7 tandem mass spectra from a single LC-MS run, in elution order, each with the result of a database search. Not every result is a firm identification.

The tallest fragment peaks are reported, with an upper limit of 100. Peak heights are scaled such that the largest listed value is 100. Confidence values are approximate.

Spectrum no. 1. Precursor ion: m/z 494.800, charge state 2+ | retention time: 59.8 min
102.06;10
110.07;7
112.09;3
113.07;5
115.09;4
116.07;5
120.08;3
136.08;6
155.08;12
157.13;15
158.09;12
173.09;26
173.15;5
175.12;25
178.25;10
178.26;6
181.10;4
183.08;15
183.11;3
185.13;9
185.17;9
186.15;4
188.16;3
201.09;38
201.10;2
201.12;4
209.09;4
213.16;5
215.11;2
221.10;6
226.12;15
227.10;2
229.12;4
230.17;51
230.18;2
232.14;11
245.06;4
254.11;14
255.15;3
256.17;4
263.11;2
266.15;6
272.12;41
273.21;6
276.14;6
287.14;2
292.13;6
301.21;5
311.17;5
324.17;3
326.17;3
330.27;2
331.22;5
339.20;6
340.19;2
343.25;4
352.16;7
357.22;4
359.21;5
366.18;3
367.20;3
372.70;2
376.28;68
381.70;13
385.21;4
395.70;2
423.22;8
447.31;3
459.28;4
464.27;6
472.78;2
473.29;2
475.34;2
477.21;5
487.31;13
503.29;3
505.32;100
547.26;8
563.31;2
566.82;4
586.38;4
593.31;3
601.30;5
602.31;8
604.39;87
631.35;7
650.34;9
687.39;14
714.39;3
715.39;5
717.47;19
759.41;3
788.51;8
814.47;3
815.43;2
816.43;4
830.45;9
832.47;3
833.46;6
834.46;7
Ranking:
* EAALVEK[TMT6plex] 98%
Explained intensity: 58% | Bonds covered: 5 of 6 | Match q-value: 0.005 | Protein match: FAD linked oxidase domain protein (Dhaf_4518, B8FWM1) | Protein positions: 292-298 | Species: Desulfitobacterium hafniense | Observed mass: 987.585 Da
Assigned peaks: y(1) = 376.28; y(2) = 505.32; y(3) = 604.39; y(4) = 717.47; y(5) = 788.51; b(2) = 201.09; b(3) = 272.12; b(4) = 385.21; y(2)-H2O = 487.31; y(3)-H2O = 586.38; b(2)-H2O = 183.08; b(3)-H2O = 254.11; b(4)-H2O = 367.20; a(1) = 102.06; a(2) = 173.09; a(4) = 357.22; AL-CO internal = 157.13; AL internal = 185.13; LV-CO internal = 185.17; VE-CO internal = 201.12; LV internal = 213.16; VE internal = 229.12; AAL internal = 256.17; cleaved tag = 230.17

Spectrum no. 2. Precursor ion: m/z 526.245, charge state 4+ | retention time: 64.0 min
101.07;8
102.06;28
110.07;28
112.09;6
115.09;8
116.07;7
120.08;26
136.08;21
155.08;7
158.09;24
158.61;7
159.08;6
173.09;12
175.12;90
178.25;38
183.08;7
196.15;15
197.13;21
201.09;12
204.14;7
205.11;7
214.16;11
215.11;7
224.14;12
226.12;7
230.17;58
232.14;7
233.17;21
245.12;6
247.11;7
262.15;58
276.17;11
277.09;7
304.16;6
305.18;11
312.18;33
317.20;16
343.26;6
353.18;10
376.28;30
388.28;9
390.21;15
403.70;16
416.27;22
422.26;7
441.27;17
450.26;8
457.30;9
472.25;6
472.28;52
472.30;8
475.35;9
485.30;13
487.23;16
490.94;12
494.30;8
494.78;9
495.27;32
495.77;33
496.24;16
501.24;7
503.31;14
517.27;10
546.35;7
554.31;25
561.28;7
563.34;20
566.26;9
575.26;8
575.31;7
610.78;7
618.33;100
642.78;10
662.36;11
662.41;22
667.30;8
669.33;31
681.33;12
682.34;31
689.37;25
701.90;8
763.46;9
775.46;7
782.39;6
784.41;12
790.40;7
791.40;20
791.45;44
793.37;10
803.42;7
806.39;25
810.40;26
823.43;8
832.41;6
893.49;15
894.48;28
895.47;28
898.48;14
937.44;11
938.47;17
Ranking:
* [TMT6plex]-SVSDAEAEM[Oxidation]MHDLEHR 90%
* [TMT6plex]-SVSDAEAEMM[Oxidation]HDLEHR 10%
Explained intensity: 35% | Bonds covered: 12 of 15 | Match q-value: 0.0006 | Protein match: Phosphate transport regulator (Dhaf_4359, B8FVG2) | Protein positions: 37-52 | Species: Desulfitobacterium hafniense | Observed mass: 2100.951 Da
Assigned peaks, assuming the first: y(1) = 175.12; y(2) = 312.18; y(4) = 554.31; y(5) = 669.33; y(6) = 806.39; y(6) 2+ = 403.70; y(7) = 937.44; y(10) 2+ = 642.78; b(1) = 317.20; b(2) = 416.27; b(3) = 503.31; b(4) = 618.33; b(5) = 689.37; y(1)-NH3 = 158.09; y(10)-CH4SO 2+ = 610.78; b(3)-H2O = 485.30; a(2) = 388.28; immonium E = 102.06; immonium H = 110.07; immonium R-NH3 = 112.09; cleaved tag = 230.17

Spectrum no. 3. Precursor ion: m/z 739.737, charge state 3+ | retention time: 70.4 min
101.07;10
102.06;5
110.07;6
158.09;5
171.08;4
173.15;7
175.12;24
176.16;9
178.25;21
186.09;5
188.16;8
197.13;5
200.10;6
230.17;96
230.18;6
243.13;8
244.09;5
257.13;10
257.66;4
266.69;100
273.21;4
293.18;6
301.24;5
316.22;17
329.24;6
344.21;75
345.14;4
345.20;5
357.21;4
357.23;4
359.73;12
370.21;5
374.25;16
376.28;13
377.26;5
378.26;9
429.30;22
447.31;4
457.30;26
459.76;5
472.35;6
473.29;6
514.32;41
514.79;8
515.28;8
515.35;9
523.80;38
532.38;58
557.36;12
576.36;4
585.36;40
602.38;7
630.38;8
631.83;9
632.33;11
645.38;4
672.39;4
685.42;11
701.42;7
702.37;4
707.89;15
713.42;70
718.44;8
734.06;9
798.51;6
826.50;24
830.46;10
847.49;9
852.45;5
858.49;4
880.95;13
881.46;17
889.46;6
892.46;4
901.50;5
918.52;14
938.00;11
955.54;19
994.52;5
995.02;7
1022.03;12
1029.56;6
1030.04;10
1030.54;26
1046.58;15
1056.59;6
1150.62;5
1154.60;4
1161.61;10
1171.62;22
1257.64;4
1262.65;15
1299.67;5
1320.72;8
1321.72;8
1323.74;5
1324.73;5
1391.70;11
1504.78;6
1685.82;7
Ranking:
* [TMT6plex]-NIGAQLQ[Deamidated]TDQAEADK[TMT6plex]R 99%
Explained intensity: 76% | Bonds covered: 14 of 15 | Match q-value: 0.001 | Protein match: Flotillin-like protein FloA (floA, B8FYJ9) | Protein positions: 232-247 | Species: Desulfitobacterium hafniense | Observed mass: 2216.189 Da
Assigned peaks: y(1) = 175.12; y(2) = 532.38; y(2) 2+ = 266.69; y(4) = 718.44; y(4) 2+ = 359.73; y(5) = 847.49; y(6) = 918.52; y(6) 2+ = 459.76; y(7) = 1046.58; y(7) 2+ = 523.80; y(8) = 1161.61; y(9) = 1262.65; y(9) 2+ = 631.83; y(10) = 1391.70; y(11) = 1504.78; y(13) 2+ = 852.45; y(14) 2+ = 880.95; b(1) = 344.21; b(2) = 457.30; b(3) = 514.32; b(4) = 585.36; b(5) = 713.42; b(6) = 826.50; b(7) = 955.54; b(8) = 1056.59; b(9) = 1171.62; b(10) = 1299.67; b(14) = 1685.82; y(1)-NH3 = 158.09; y(2)-NH3 = 515.35; y(3)-NH3 = 630.38; y(4)-NH3 = 701.42; y(5)-NH3 = 830.46; y(6)-NH3 = 901.50; y(7)-NH3 = 1029.56; y(7)-H2O 2+ = 514.79; y(7)-NH3 2+ = 515.28; b(9)-NH3 = 1154.60; a(1) = 316.22; a(2) = 429.30; a(4) = 557.36; a(5) = 685.42; a(6) = 798.51; precursor-NH3 3+ = 734.06; AQ internal = 200.10; LQ[Deamidated] internal = 243.13; DQ internal = 244.09; GAQ internal = 257.13; TDQ internal = 345.14; IGAQ internal = 370.21; DK[TMT6plex] internal = 473.29; immonium Q = 101.07; immonium E = 102.06; cleaved tag = 230.17; y(9) 2+ isotope = 632.33; y(14) 2+ isotope = 881.46

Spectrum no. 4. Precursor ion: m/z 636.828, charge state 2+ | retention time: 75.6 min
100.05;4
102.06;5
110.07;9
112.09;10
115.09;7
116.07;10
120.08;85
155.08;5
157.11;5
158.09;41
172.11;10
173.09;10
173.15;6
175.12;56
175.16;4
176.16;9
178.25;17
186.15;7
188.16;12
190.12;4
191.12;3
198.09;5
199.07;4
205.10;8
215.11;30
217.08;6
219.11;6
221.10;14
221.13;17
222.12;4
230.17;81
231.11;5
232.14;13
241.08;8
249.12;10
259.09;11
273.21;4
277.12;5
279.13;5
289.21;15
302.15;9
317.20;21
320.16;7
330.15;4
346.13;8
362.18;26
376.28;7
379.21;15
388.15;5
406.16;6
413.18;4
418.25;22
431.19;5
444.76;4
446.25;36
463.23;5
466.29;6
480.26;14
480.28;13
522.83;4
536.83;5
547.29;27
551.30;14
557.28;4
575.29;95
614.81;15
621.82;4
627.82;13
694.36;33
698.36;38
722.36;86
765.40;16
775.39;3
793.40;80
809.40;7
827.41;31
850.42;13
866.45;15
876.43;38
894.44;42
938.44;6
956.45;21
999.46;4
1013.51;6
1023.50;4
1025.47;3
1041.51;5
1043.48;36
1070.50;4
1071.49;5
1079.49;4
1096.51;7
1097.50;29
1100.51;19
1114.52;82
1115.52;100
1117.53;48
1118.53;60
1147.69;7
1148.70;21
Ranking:
* [TMT6plex]-SEEFATFGR 99%
Explained intensity: 64% | Bonds covered: 8 of 8 | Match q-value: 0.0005 | Protein match: Argininosuccinate synthase (argG, B8FWX2) | Protein positions: 360-368 | Species: Desulfitobacterium hafniense | Observed mass: 1271.641 Da
Assigned peaks: y(1) = 175.12; y(2) = 232.14; y(3) = 379.21; y(4) = 480.26; y(5) = 551.30; y(6) = 698.36; y(7) = 827.41; y(8) = 956.45; b(1) = 317.20; b(2) = 446.25; b(3) = 575.29; b(4) = 722.36; b(5) = 793.40; b(6) = 894.44; b(7) = 1041.51; y(1)-H2O = 157.11; y(1)-NH3 = 158.09; y(2)-NH3 = 215.11; y(3)-NH3 = 362.18; y(4)-NH3 = 463.23; y(7)-H2O = 809.40; y(8)-H2O = 938.44; b(3)-H2O = 557.28; b(5)-H2O = 775.39; b(6)-H2O = 876.43; b(7)-H2O = 1023.50; a(1) = 289.21; a(2) = 418.25; a(3) = 547.29; a(4) = 694.36; a(5) = 765.40; a(6) = 866.45; a(7) = 1013.51; precursor-H2O 2+ = 627.82; AT-H2O internal = 155.08; AT internal = 173.09; FA-CO internal = 191.12; FG internal = 205.10; FA internal = 219.11; TF-CO internal = 221.13; TF-H2O internal = 231.11; EE-H2O internal = 241.08; TF internal = 249.12; EE internal = 259.09; EF internal = 277.12; FAT-H2O internal = 302.15; FAT internal = 320.16; EEF-H2O internal = 388.15; EEF internal = 406.16; immonium E = 102.06; immonium R-NH3 = 112.09; immonium F = 120.08; cleaved tag = 230.17

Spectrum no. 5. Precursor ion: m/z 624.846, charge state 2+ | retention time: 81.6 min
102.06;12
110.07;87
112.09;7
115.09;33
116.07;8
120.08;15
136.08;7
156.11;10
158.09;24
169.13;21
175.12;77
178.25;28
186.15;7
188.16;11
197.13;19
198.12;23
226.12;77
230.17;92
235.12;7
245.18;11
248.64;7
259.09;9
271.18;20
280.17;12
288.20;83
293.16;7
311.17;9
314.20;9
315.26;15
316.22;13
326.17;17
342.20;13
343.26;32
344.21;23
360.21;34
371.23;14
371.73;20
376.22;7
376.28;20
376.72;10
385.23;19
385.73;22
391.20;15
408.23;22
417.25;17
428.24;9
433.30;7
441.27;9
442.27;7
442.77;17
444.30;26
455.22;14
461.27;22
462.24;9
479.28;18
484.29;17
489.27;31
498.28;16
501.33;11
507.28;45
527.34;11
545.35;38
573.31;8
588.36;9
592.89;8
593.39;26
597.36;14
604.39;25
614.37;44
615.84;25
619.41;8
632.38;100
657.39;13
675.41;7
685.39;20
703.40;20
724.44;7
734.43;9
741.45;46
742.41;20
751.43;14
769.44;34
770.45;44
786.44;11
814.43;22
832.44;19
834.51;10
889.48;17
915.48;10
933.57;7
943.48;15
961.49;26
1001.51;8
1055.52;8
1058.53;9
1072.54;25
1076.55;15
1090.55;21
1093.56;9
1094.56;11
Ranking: none found
Observed mass: 1247.677 Da

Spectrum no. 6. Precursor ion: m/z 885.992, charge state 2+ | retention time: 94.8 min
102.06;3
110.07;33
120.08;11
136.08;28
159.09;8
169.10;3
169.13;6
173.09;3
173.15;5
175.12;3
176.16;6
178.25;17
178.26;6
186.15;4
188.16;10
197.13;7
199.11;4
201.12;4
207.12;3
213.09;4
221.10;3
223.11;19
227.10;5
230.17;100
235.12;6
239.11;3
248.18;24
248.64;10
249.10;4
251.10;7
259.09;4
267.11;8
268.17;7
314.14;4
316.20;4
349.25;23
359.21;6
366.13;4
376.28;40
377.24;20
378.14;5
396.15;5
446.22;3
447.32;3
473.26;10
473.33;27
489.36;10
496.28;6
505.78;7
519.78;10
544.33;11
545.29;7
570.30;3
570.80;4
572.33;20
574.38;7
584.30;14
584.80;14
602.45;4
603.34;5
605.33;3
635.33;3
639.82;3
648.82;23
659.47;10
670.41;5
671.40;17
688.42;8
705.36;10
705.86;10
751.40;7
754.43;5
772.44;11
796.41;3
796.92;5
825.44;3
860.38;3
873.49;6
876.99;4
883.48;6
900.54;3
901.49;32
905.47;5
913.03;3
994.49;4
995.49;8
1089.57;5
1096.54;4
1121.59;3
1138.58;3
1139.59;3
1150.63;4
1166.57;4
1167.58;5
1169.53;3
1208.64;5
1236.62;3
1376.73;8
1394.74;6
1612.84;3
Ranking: unknown
Observed mass: 1769.969 Da

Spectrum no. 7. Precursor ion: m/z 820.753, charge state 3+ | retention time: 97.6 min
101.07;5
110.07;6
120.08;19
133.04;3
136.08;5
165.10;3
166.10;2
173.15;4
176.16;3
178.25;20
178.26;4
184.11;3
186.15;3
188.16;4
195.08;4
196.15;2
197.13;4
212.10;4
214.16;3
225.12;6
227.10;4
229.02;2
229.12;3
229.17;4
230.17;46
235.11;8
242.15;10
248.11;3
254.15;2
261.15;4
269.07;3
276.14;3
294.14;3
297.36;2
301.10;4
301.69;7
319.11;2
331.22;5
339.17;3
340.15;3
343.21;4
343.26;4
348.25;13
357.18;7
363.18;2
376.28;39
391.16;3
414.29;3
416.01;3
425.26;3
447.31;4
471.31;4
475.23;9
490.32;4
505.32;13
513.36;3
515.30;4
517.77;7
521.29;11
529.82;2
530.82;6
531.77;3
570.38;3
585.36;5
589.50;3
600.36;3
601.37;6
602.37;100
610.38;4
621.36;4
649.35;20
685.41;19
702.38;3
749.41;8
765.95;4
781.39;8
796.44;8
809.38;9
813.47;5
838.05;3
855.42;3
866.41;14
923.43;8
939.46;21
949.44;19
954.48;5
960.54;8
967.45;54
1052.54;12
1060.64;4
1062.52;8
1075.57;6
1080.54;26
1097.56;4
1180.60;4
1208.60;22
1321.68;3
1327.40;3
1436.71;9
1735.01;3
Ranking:
* [TMT6plex]-TW[Trp->Kynurenin]QC[Carbamidomethyl]GTIQLDFQM[Oxidation]PEK[TMT6plex] 90%
Explained intensity: 68% | Bonds covered: 14 of 15 | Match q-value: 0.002 | Protein match: Threonine--tRNA ligase (thrS, B8FZH0) | Protein positions: 476-491 | Species: Desulfitobacterium hafniense | Observed mass: 2459.237 Da
Assigned peaks: y(1) = 376.28; y(2) = 505.32; y(3) = 602.37; y(3) 2+ = 301.69; y(4) = 749.41; b(1) = 331.22; b(2) = 521.29; b(3) = 649.35; b(4) = 809.38; b(5) = 866.41; b(6) = 967.45; b(7) = 1080.54; b(8) = 1208.60; b(9) = 1321.68; b(10) = 1436.71; y(4)-CH4SO = 685.41; y(5)-CH4SO = 813.47; y(6)-CH4SO = 960.54; y(7)-CH4SO = 1075.57; b(6)-H2O = 949.44; b(7)-H2O = 1062.52; a(3) = 621.36; a(4) = 781.39; a(6) = 939.46; a(7) = 1052.54; a(8) = 1180.60; IQ-CO internal = 214.16; PE internal = 227.10; LD internal = 229.12; IQ internal = 242.15; FQ internal = 276.14; C[Carbamidomethyl]GT-H2O internal = 301.10; C[Carbamidomethyl]GT internal = 319.11; QLD internal = 357.18; DFQ internal = 391.16; immonium Q = 101.07; immonium F = 120.08; immonium C(cam) = 133.04; cleaved tag = 230.17

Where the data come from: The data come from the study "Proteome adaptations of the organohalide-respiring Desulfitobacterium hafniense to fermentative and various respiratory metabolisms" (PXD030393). The analysed material came from Desulfitobacterium hafniense DCB-2. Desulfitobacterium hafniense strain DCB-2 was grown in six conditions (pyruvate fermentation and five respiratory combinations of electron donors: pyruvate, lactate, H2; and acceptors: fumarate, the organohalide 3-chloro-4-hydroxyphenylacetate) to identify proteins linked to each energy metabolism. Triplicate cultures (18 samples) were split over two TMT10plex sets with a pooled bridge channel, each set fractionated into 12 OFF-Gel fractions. The protease used was trypsin. MS instrument: Orbitrap Fusion Lumos | fragmentation: HCD.